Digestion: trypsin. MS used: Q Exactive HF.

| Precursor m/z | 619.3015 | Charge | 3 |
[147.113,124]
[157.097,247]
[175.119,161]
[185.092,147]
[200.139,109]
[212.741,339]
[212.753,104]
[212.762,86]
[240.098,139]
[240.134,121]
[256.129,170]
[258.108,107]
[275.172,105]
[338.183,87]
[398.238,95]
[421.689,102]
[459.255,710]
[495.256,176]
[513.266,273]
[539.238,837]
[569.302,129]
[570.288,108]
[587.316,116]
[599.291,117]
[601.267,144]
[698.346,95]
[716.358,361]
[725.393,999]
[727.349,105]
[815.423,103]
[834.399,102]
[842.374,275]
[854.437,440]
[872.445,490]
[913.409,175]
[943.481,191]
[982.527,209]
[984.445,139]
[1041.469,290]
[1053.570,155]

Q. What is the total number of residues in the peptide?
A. Its length is 17 residues.

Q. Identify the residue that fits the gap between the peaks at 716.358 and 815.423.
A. Gap of 99.065 observed, consistent with residue mass 99.068 for valine (V).

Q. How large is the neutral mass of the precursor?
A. Evaluating 3 × (m/z − 1.00728) gives 1854.883 Da.

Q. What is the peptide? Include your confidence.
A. ANREQQDAAGVEQPSQK
Probability: 99%

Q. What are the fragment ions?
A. 147.113: y1 | 157.097: int GV | 185.092: int PS | 240.098: int EQ-18 | 258.108: int EQ | 275.172: y2 | 421.689: b7(2+) | 459.255: y4 | 569.302: y5-18 | 570.288: y5-17 | 587.316: y5 | 599.291: b5 | 698.346: y6-18 | 716.358: y6 | 727.349: b6 | 815.423: y7 | 842.374: b7 | 854.437: y8-18 | 872.445: y8 | 913.409: b8 | 943.481: y9 | 984.445: b9 | 1041.469: b10

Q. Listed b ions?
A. b5, b6, b7, b8, b9 and b10.

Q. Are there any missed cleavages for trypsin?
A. 1: after R3.

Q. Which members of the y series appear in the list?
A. y1, y2, y4, y5, y6, y7, y8 and y9.